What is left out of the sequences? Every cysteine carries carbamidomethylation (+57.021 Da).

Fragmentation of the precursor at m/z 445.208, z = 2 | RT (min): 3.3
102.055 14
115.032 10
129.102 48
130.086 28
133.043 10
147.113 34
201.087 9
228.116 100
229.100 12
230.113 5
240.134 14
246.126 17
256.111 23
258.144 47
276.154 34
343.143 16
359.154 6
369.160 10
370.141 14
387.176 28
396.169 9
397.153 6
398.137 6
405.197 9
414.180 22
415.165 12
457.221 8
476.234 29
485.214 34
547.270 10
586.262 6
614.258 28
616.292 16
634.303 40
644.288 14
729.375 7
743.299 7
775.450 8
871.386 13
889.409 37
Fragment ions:
147.113: y1 +K
276.154: y2 +E
405.197: y3 +E
616.292: y5 +NP
729.375: y6 +L
485.214: b4
614.258: b5 +E
743.299: b6 +E
129.102: y1-H2O
130.086: y1-NH3
258.144: y2-H2O
256.111: b2-H2O
133.043: a1
246.126: a2
457.221: a4
586.262: a5
889.409: precursor
102.055: immonium E
Peptide: CLNPEEK
How sure: 99%
Close rivals: none found
Elemental formula: C36H60N10O14S
Monoisotopic mass: 888.4011 Da
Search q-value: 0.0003
Observed mass: 888.401 Da

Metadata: Protease for the digest: trypsin. The instrument used was Orbitrap Fusion Lumos.